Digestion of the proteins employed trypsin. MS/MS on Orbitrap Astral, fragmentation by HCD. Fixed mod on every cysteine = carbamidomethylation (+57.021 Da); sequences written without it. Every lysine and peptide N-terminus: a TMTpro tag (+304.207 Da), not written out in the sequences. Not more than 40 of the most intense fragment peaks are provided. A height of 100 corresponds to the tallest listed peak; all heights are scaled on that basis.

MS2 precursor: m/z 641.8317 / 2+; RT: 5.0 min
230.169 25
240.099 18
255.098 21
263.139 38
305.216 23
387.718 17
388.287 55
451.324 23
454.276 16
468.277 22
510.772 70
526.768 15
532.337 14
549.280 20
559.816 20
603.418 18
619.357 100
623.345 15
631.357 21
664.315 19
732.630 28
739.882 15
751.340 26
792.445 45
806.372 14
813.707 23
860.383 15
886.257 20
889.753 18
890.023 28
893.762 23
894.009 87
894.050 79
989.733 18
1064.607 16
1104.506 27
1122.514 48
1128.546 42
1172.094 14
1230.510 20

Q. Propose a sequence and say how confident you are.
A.
1. EDDSIRPF (0.90)

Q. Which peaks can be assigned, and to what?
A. [(263.139, "y2"), (305.216, "cleaved tag"), (454.276, "int(SIRP)"), (510.772, "b6^2"), (549.280, "b2"), (619.357, "y5"), (664.315, "b3"), (751.340, "b4")]

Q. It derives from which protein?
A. Epoxide hydrolase 1 (EPHX1, P07099), residues 44 to 51.